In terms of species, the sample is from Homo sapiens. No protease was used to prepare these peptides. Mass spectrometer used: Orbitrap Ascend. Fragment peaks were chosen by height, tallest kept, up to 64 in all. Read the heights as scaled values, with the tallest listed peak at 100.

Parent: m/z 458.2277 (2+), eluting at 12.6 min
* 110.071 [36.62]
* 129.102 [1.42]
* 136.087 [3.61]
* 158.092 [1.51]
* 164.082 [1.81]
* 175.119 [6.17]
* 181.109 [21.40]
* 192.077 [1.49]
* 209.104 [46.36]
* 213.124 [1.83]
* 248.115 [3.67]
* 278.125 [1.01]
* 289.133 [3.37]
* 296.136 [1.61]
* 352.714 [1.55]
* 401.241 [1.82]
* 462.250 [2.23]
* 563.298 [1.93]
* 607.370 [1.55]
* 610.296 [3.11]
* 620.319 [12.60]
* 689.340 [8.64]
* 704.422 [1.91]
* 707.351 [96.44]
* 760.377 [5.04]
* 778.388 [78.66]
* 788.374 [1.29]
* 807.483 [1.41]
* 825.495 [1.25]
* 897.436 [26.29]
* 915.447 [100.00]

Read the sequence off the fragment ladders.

Converting the precursor at m/z 458.2277 (2+) to neutral mass gives 914.441 Da.

y series, read from the C-terminus, beginning at water plus a proton (19.018):
y1 175.119: +156.101 = R
y? 462.250: +287.131 = maybe M + R, or T + W; order not shown
y? 563.298: +101.048 = T
y? 620.319: +57.021 = G
y? 707.351: +87.032 = S
y? 778.388: +71.037 = A
From the last y ion up to MH+: 137.06 = H

Series: b; read from: N-terminus; start: a proton (1.007):
b2 209.104: +208.097 = maybe A + H; order not shown
b3 296.136: +87.032 = S
b? 610.296: +314.160 = maybe K + W; order not shown
From the final b ion to the full peptide (MH+, water subtracted): 287.14 = maybe M + R, or T + W; order not shown

Across the two ladders, b 610.296 to the complement of y 462.250: 156.09 = maybe R, or G + V; order not shown
Across the two ladders, b 610.296 to the complement of y 175.119: 131.04 = M

That gives HASGT[gap 156.09]MR; these steps do not settle the rest.

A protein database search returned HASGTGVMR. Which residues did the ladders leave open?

- GV: calculated 156.090, observed 156.09
Total: 914.439 Da calculated, 914.441 Da from the precursor.

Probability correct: 0.99
Ion assignments: immonium H = 110.071 | y1-NH3 = 158.092 | y1 = 175.119 | a2 = 181.109 | b2 = 209.104 | b3-H2O = 278.125 | y2-NH3 = 289.133 | b3 = 296.136 | y4 = 462.250 | y5 = 563.298 | b7 = 610.296 | y6 = 620.319 | y7-H2O = 689.340 | y7 = 707.351 | y8-H2O = 760.377 | y8 = 778.388 | precursor = 915.447